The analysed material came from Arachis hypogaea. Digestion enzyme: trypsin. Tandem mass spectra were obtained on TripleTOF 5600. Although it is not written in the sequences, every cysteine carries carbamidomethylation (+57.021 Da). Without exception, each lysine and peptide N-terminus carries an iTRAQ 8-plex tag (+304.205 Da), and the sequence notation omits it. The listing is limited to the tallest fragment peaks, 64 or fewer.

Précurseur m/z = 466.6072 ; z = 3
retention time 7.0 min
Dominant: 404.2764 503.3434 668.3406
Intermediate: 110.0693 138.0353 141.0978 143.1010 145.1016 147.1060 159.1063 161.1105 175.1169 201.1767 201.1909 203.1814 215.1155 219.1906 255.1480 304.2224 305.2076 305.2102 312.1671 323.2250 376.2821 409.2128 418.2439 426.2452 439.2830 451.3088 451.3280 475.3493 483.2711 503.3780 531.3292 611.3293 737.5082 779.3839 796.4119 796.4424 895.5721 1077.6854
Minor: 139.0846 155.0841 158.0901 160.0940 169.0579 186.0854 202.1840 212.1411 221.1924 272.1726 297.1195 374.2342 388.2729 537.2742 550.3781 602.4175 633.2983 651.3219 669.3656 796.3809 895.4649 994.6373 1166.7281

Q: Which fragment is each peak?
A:
  158.0901 y1-17
  175.1169 y1
  186.0854 internal QG
  255.1480 y2-17
  272.1726 y2
  305.2102 whole tag
  312.1671 y3-17
  376.2821 a1
  404.2764 b1
  409.2128 y4-17
  426.2452 y4
  475.3493 a2
  483.2711 y5
  503.3434 b2
  602.4175 b3
  611.3293 y6
  651.3219 y7-17
  668.3406 y7
  779.3839 y8-17
  796.4119 y8
  895.4649 y9

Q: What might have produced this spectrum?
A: VVVQGQGPGPR
Assignment confidence: 0.99